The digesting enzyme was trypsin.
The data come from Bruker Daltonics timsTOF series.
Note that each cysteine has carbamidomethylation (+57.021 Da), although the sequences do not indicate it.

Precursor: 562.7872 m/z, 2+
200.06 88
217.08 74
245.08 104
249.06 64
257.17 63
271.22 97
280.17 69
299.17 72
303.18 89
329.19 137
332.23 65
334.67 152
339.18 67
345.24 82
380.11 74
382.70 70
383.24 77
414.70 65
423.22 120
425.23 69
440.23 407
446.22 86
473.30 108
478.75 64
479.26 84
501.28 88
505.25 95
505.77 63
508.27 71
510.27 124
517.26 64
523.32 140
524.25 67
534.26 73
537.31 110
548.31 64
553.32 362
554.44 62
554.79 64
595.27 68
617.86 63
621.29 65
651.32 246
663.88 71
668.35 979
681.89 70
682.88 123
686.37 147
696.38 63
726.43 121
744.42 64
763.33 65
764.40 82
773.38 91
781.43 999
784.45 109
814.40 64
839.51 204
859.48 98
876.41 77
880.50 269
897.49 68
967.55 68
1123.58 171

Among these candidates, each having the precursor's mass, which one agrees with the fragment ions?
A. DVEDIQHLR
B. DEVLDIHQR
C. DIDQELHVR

Answer: B
The matched b and y ions number 2 for A, 8 for B and 1 for C.

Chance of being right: 99%
Peak identities: 303.18: y2 +QR, 440.23: y3 +H, 553.32: y4 +I, 668.35: y5 +D, 334.67: y5 2+, 781.43: y6 +L, 880.50: y7 +V, 245.08: b2 +DE, 423.22: y3-NH3, 651.32: y5-NH3, 764.40: y6-NH3, 382.70: y6-NH3 2+, 217.08: a2